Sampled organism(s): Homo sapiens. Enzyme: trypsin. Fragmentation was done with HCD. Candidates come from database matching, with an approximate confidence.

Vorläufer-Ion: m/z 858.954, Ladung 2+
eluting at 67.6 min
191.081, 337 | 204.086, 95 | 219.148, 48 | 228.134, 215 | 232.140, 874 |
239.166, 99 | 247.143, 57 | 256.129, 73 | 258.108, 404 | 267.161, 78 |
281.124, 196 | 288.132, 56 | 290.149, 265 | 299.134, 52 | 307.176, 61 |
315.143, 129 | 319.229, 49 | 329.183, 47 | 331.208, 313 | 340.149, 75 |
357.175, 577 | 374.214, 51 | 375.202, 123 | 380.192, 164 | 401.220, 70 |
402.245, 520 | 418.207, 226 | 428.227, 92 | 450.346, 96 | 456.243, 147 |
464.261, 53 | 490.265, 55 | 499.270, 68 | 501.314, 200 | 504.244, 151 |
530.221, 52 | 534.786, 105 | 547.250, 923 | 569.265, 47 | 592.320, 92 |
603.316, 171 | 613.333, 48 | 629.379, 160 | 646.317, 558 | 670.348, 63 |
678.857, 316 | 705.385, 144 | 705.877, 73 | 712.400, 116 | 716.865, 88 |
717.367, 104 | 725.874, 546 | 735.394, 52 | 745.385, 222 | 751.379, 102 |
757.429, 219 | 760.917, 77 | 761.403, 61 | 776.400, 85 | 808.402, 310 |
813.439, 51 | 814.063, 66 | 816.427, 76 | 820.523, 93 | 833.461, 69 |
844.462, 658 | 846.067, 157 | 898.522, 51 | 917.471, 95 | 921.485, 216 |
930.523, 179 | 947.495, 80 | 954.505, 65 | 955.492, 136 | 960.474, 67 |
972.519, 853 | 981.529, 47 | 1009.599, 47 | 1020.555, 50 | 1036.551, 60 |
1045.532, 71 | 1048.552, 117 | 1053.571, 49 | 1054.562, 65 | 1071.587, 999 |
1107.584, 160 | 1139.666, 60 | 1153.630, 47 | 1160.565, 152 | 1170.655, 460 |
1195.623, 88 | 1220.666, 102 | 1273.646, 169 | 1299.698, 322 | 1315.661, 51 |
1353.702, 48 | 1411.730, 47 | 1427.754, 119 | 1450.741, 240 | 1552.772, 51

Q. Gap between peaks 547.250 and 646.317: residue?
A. The step is 99.067; valine (V) has residue mass 99.068 and matches it.

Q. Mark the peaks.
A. 232.14 [y2]; 331.21 [y3]; 402.25 [y4]; 501.31 [y5]; 757.43 [y7]; 844.46 [y8]; 972.52 [y9]; 1071.59 [y10]; 1170.66 [y11]; 1299.70 [y12]; 1427.75 [y13]; 191.08 [b1]; 290.15 [b2]; 418.21 [b3]; 547.25 [b4]; 646.32 [b5]; 745.39 [b6]; 960.47 [b8]; 1315.66 [b11]; 954.51 [y9-H2O]; 955.49 [y9-NH3]; 1053.57 [y10-H2O]; 1054.56 [y10-NH3]; 1153.63 [y11-NH3]; 530.22 [b4-NH3]; 228.13 [int(VQ)]; 258.11 [int(QE)]; 357.18 [int(VQE)]; 456.24 [int(VQEV)]

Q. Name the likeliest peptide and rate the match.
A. (carb)-FVQEVVQSQQVAVGR [99%]

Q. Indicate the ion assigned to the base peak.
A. m/z 1071.587 is labelled y10, which refers to the last 10 residues (VQSQQVAVGR), charge 1+.

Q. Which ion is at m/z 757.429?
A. At m/z 757.429 the ion is y7, which denotes the last 7 residues (QQVAVGR), charge 1+.

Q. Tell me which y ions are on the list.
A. y2, y3, y4, y5, y7, y8, y9, y10, y11, y12 and y13.